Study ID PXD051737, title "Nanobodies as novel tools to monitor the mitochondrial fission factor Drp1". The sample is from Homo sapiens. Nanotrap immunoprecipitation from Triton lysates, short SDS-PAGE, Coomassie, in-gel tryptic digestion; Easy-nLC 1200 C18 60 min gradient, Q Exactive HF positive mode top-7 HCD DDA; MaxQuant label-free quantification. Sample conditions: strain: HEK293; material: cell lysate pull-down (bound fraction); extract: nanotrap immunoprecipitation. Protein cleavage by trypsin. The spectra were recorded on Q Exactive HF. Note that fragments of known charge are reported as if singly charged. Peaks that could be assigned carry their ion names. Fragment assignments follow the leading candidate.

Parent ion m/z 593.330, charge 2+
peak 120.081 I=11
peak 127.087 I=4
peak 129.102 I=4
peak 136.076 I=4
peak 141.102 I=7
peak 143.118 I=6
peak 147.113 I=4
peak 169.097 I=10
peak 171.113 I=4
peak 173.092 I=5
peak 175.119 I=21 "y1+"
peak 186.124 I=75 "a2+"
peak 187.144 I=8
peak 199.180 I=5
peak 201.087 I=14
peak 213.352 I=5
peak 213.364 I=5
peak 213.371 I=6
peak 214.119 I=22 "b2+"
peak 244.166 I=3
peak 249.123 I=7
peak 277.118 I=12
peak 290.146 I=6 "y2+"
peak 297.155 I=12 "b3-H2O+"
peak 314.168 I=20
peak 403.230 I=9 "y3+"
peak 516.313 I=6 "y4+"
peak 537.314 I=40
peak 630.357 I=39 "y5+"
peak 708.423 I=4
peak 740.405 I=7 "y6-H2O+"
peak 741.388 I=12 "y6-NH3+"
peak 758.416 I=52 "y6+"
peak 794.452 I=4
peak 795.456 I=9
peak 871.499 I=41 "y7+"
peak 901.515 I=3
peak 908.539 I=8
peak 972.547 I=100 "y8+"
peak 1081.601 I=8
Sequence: NVTLQNIIDR
Estimated probability: 0.99
Formula: C50H88N16O17 | Intensity explained: 65% | Cleavages seen: 8 of 9 | Precursor neutral mass: 1184.645 Da | Residues the ladder does not order: N1-V2